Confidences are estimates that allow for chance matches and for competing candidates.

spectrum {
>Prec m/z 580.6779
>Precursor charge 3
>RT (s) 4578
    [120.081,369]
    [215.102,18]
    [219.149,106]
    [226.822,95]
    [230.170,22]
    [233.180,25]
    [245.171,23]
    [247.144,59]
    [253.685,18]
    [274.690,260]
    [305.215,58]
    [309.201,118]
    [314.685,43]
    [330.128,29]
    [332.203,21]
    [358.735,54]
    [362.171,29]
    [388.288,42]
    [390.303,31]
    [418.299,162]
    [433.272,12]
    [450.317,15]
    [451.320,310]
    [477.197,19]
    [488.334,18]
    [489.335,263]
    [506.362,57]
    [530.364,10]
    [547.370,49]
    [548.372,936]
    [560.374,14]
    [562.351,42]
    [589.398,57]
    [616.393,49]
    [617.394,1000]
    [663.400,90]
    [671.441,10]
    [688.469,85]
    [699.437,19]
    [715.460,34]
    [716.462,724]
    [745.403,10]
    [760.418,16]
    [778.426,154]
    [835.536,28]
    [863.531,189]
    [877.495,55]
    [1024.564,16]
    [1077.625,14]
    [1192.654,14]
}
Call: (+304.21)-LAQVFVDDPK(+304.21)
ID confidence: very strong
PTMs: a TMTpro tag on the N-terminus and a TMTpro tag on K10
Elemental formula: C68[13C]14H132N14[15N]4O22
Explained intensity: 87%
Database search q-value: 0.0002
Organism: Bdellovibrio bacteriovorus
Labelled peaks: 120.081 is imm F, 215.102 is int(VD), 219.149 is int(VF-CO), 247.144 is int(VF), 274.690 is y2++, 305.215 is intact tag, 330.128 is int(VDD), 332.203 is y3++, 362.171 is int(FVD), 390.303 is a1, 418.299 is b1, 451.320 is y1, 477.197 is int(FVDD), 489.335 is b2, 530.364 is y2-H2O, 548.372 is y2, 589.398 is a3, 617.394 is b3, 663.400 is y3, 688.469 is a4, 699.437 is b4-NH3, 716.462 is b4, 760.418 is y4-H2O, 778.426 is y4, 835.536 is a5, 863.531 is b5, 877.495 is y5, 1024.564 is y6, 1077.625 is b7, 1192.654 is b8

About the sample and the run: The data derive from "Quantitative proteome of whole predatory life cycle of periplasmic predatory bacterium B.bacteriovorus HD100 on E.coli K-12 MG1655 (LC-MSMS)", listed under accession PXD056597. The sample was prepared from Bdellovibrio bacteriovorus HD100. The sample: strain: HD100 and K-12 MG1655; material: cell pellet; genotype: wild type; medium: Ca/HEPES buffer. Enzyme used for proteolysis: trypsin. Instrument = Orbitrap Fusion Lumos.